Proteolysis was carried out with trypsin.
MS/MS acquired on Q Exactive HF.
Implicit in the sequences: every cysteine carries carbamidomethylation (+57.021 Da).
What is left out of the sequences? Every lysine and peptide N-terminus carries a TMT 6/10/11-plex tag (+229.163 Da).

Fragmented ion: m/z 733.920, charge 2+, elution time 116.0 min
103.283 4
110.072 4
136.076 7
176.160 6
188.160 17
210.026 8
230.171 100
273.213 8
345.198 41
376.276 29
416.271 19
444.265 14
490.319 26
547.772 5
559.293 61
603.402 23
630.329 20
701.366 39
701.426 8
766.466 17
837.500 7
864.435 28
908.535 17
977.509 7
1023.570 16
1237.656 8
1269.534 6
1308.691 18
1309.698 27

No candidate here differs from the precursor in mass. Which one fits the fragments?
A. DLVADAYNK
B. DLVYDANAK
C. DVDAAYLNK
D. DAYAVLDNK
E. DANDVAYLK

Best fit: C
Counting the matched b and y ions gives 4 for A, 2 for B, 14 for C, 4 for D and 2 for E.

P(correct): 99%
Peak annotations: {"376.276": "y1 +K", "490.319": "y2 +N", "603.402": "y3 +L", "766.466": "y4 +Y", "837.500": "y5 +A", "908.535": "y6 +A", "1023.570": "y7 +D", "345.198": "b1 +D", "444.265": "b2 +V", "559.293": "b3 +D", "630.329": "b4 +A", "701.366": "b5 +A", "864.435": "b6 +Y", "977.509": "b7 +L", "416.271": "a2", "136.076": "imm. Y", "230.171": "cleaved tag"}